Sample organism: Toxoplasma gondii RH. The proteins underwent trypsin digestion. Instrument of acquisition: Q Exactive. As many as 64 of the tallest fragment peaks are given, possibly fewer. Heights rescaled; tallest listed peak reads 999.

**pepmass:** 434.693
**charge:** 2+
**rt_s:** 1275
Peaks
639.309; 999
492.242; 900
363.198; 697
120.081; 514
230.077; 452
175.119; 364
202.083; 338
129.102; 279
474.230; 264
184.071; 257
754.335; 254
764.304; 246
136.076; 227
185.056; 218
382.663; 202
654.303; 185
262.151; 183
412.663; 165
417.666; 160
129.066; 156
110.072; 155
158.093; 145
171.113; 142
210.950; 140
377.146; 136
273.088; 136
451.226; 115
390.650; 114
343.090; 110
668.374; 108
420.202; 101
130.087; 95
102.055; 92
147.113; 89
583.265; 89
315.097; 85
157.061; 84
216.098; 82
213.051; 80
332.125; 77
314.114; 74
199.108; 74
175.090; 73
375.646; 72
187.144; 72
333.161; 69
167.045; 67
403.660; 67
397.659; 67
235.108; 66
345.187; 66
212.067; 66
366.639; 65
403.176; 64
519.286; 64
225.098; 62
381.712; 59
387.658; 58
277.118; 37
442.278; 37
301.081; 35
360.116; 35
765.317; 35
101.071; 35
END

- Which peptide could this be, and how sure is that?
  NDFETSR - high, 99%

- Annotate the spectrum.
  {"imm E": 102.055, "imm F": 120.081, "y(1)-NH3": 158.093, "y(1)": 175.119, "a(2)": 202.083, "b(2)-H2O": 212.067, "b(2)-NH3": 213.051, "b(2)": 230.077, "y(2)": 262.151, "internal FE": 277.118, "y(3)-H2O": 345.187, "b(3)-NH3": 360.116, "y(3)": 363.198, "b(3)": 377.146, "y(4)-H2O": 474.230, "y(4)": 492.242, "y(5)": 639.309, "y(6)": 754.335}